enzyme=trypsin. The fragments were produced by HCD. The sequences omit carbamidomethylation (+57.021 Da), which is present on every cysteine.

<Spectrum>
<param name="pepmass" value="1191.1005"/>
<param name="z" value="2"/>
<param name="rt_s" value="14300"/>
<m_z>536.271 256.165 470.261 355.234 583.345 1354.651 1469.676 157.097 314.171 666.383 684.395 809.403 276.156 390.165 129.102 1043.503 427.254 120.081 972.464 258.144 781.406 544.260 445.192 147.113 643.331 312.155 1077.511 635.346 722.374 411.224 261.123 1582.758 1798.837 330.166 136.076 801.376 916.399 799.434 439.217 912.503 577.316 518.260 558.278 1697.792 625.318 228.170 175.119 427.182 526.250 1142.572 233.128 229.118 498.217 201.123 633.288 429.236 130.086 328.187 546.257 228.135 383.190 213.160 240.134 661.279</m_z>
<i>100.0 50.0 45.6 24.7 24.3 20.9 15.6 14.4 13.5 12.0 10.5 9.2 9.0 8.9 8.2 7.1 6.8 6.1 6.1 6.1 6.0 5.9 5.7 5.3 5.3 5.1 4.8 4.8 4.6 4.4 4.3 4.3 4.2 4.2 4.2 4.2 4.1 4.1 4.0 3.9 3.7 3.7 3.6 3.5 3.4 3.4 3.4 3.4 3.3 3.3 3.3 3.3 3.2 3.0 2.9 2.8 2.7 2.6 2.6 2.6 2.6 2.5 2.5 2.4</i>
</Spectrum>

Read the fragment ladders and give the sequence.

Taking the precursor at m/z 1191.1005 with its charge of 2+, we get a neutral mass of 2380.186 Da.

Reading from the C-terminal end, the y series starts at water plus a proton (19.018):
y1 147.113: +128.095 = K
y2 276.156: +129.043 = E
y3 439.217: +163.061 = Y
y4 536.271: +97.054 = P
y5 635.346: +99.075 = V
y6 722.374: +87.028 = S
y7 809.403: +87.029 = S
y8 972.464: +163.061 = Y
y9 1043.503: +71.039 = A
y10 1142.572: +99.069 = V
y12 1354.651: +212.079 = a mass that would fit D + P
y13 1469.676: +115.025 = D
y14 1582.758: +113.082 = L/I
y15 1697.792: +115.034 = D
y16 1798.837: +101.045 = T
Whole peptide (MH+) minus the last y ion: 582.36 = a gap that this step does not resolve

Start at 1.007 (a proton) and follow the b series from the N-terminus:
b 157.097: +156.090 = a mass that would fit R, or G + V
b 256.165: +99.068 = V
b 355.234: +99.069 = V
b 470.261: +115.027 = D
b 583.345: +113.084 = L/I
b 684.395: +101.050 = T
b 912.503: +228.108 = a mass that would fit D + L/I, or E + V, or M + P

Putting the steps together: [gap 156.090]VVDLTDLD[gap 212.079]VAYSSVPYEK. This is not a full sequence. Mass does not tell L from I, so L stands for either.

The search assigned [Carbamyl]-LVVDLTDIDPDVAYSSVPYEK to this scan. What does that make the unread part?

156.090: [Carbamyl]-L, 156.090 by calculation
212.079: PD, 212.080 by calculation
Calculated mass 2380.169 Da; observed 2380.186 Da.

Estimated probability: 90%
Annotation:
| m/z | ion |
|---|---|
| 147.113 | y(1) |
| 276.156 | y(2) |
| 439.217 | y(3) |
| 536.271 | y(4) |
| 635.346 | y(5) |
| 722.374 | y(6) |
| 809.403 | y(7) |
| 972.464 | y(8) |
| 1043.503 | y(9) |
| 1142.572 | y(10) |
| 1354.651 | y(12) |
| 1469.676 | y(13) |
| 1582.758 | y(14) |
| 1697.792 | y(15) |
| 1798.837 | y(16) |
| 157.097 | b(1) |
| 256.165 | b(2) |
| 355.234 | b(3) |
| 470.261 | b(4) |
| 583.345 | b(5) |
| 684.395 | b(6) |
| 912.503 | b(8) |
| 130.086 | y(1)-NH3 |
| 258.144 | y(2)-H2O |
| 518.260 | y(4)-H2O |
| 666.383 | b(6)-H2O |
| 781.406 | b(7)-H2O |
| 129.102 | a(1) |
| 228.170 | a(2) |
| 201.123 | internal DL-CO |
| 229.118 | internal DL |
| 233.128 | internal PY-CO |
| 261.123 | internal PY |
| 312.155 | internal PDV |
| 314.171 | internal VVD |
| 328.187 | internal VDL |
| 330.166 | internal DLT |
| 383.190 | internal PDVA |
| 390.165 | internal PYE |
| 427.182 | internal DPDV |
| 427.254 | internal VVDL |
| 429.236 | internal VDLT |
| 445.192 | internal DLTD |
| 546.257 | internal PDVAY |
| 633.288 | internal PDVAYS |
| 136.076 | imm. Y |